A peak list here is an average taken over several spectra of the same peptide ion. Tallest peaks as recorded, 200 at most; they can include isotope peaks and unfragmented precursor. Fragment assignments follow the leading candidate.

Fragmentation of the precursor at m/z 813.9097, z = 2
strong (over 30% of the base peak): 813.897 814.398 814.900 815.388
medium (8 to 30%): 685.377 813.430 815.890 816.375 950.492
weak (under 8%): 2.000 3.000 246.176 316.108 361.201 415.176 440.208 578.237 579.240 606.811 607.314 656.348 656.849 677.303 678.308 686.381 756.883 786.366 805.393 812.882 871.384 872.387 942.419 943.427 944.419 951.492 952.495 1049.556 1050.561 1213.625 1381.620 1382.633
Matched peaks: 246.176 y2, 316.108 b3, 361.201 y3, 415.176 b4, 440.208 int(PAGVD), 578.237 b5, 579.240 b5 isotope, 606.811 y12^2, 607.314 y12^2 isotope, 656.348 y13^2, 656.849 y13^2 isotope, 677.303 b6, 678.308 b6 isotope, 685.377 y7, 686.381 y7 isotope, 805.393 parent-17^2, 813.897 parent^2, 814.398 parent^2 isotope, 814.900 parent^2 2nd isotope, 815.388 parent^2 3rd isotope, 871.384 b8, 872.387 b8 isotope, 942.419 b9, 943.427 b9 isotope, 944.419 b9 2nd isotope, 950.492 y10, 951.492 y10 isotope, 952.495 y10 2nd isotope, 1049.556 y11, 1050.561 y11 isotope, 1381.620 b14, 1382.633 b14 isotope
Candidate: DAEVYVHGAPAGVDVK
Match probability: 0.99
Mods: none; Formula: C72H111N19O24; Calculated monoisotopic mass: 1625.8049 Da; Matched intensity: 87%

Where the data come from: Species: Zea mays. Precursors were fragmented using CID.